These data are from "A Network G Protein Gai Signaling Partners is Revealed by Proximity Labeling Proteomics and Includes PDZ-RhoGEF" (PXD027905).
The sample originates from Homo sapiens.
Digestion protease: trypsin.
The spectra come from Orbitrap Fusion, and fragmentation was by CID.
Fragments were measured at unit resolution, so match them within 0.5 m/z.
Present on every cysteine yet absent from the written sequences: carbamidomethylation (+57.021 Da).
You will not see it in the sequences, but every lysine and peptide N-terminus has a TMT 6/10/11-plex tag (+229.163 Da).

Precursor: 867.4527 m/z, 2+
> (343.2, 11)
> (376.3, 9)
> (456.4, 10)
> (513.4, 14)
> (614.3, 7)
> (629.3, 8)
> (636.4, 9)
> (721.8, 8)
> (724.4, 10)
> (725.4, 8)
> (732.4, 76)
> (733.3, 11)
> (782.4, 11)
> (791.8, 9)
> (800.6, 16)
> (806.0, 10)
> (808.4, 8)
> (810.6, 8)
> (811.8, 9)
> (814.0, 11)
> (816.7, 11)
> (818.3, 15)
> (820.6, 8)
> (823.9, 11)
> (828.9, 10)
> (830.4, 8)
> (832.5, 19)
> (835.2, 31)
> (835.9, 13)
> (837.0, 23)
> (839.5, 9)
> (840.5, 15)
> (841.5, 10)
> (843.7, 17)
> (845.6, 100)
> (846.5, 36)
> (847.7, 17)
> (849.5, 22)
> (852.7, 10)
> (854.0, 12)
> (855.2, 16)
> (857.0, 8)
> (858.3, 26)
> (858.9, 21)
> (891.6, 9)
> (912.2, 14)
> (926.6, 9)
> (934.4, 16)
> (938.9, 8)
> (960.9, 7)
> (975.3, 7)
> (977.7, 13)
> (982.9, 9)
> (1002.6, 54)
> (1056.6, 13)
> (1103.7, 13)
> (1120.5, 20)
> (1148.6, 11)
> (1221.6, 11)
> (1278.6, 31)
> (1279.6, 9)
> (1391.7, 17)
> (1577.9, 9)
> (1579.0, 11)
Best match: LLGTWSDTSSGGPAR
Probability: 99%
PTMs: only the fixed ones
Chemical formula: C72[13C]4H121N20[15N]O25
Monoisotopic mass: 1732.8947 Da
Precursor error: -2.2 ppm
Cleavages seen: 6 of 14
Protein match: Protein transport protein Sec61 subunit alpha isoform 1 (SEC61A1, P61619)
Species: Homo sapiens
Precursor neutral mass: 1732.891 Da
What each peak is:
732.4,y8
934.4,y10
1120.5,y11
1221.6,y12
1278.6,y13
456.4,b2
513.4,b3
800.6,b5
1002.6,b7
1103.7,b8
782.4,b5-18
343.2,y3 or b1
1391.7,y14 or b12
733.3,y8 M+1
1279.6,y13 M+1